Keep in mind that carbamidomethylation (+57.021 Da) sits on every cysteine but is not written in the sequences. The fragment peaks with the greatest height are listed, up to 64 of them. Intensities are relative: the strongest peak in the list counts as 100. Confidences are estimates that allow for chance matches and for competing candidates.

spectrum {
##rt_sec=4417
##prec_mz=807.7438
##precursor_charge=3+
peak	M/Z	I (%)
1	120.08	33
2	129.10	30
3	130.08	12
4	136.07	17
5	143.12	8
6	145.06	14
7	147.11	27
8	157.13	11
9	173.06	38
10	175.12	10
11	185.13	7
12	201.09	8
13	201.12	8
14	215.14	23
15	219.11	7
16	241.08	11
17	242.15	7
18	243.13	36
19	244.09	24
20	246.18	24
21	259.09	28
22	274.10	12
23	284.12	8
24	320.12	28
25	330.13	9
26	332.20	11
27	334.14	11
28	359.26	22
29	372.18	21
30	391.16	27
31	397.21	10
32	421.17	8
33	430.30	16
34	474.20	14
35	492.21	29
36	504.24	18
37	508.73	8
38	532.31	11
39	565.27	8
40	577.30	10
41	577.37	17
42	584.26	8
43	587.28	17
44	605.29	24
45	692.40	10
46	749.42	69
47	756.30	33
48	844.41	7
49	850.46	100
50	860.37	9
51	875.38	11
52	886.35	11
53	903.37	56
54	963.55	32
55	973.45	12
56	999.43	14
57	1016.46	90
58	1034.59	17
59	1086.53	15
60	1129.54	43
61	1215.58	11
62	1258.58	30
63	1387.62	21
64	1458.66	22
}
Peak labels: imm F (120.08) | y1-H2O (129.10) | y1-NH3 (130.08) | a1 (145.06) | y1 (147.11) | internal-AI-CO (157.13) | b1 (173.06) | internal-AI (185.13) | internal-EA (201.09) | internal-IT (215.14) | internal-FA (219.11) | internal-EE-H2O (241.08) | internal-LE (243.13) | y2 (246.18) | internal-EE (259.09) | internal-TGD (274.10) | b2 (320.12) | internal-EEA (330.13) | internal-FAL (332.20) | internal-DFA (334.14) | y3 (359.26) | internal-LEE (372.18) | internal-GDFA (391.16) | internal-TGDF (421.17) | y4 (430.30) | b8++ (508.73) | b9++ (565.27) | y5 (577.37) | y6 (692.40) | y7 (749.42) | b6 (756.30) | y8 (850.46) | a7 (875.38) | b7-NH3 (886.35) | b7 (903.37) | y9 (963.55) | b8-NH3 (999.43) | b8 (1016.46) | y10 (1034.59) | b9 (1129.54) | b10 (1258.58) | b11 (1387.62) | b12 (1458.66)
Proposed peptide: (carb)-EFNGQHFILEEAITGDFALVK [0.99]
Precursor error: +3.4 ppm
Measured neutral mass: 2420.210 Da

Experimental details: The material is from Homo sapiens. The sample: clinical group: histologically normal; time: fetal; material: testis; extract: basic reversed-phase peptide fractionation; method: basic reversed-phase fractionation, LTQ Orbitrap Elite; fraction: 28. The digest was prepared with trypsin. Fragmentation = HCD.